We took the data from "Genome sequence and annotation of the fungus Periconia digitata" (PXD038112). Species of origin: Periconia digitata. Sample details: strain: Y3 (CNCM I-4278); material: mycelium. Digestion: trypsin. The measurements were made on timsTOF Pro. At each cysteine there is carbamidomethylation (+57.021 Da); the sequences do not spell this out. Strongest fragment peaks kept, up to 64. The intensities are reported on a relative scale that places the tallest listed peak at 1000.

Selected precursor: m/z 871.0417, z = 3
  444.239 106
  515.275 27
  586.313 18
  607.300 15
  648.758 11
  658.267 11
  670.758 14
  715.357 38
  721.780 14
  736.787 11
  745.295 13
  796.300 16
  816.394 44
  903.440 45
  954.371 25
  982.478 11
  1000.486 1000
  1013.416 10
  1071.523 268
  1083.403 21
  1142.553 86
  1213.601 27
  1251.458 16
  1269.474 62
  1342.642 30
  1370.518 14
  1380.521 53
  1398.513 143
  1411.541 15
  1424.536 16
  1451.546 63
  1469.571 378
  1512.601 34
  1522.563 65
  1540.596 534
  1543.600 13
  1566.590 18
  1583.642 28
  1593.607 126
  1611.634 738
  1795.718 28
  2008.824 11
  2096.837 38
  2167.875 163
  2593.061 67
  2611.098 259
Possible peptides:
1) EDDHLDASAEGEEAAAPSTEAAPAEK (99%)
Calculated monoisotopic mass: 2610.1205 Da; Bond coverage: 14 of 25; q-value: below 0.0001; Protein: RRM domain-containing protein (PDIGIT_LOCUS10049, A0A9W4UMH0); Protein positions: 331-356; Species: Periconia digitata; Precursor neutral mass: 2610.103 Da; Order taken from the database: E1-A7, S8-A9, G11-E12, P23-K26
Interpreted peaks: 444.239 (y4), 515.275 (y5), 586.313 (y6), 715.357 (y7), 816.394 (y8), 903.440 (y9), 1000.486 (y10), 1071.523 (y11), 1142.553 (y12), 1213.601 (y13), 607.300 (y13++), 1342.642 (y14), 796.300 (b7), 954.371 (b9), 1083.403 (b10), 1269.474 (b12), 1398.513 (b13), 1469.571 (b14), 1540.596 (b15), 1611.634 (b16), 1795.718 (b18), 1013.416 (b20++), 2096.837 (b21), 2167.875 (b22), 982.478 (y10-H2O), 1251.458 (b12-H2O), 1380.521 (b13-H2O), 1451.546 (b14-H2O), 1522.563 (b15-H2O), 1593.607 (b16-H2O), 1370.518 (a13), 1512.601 (a15), 1583.642 (a16), 2611.098 (prec)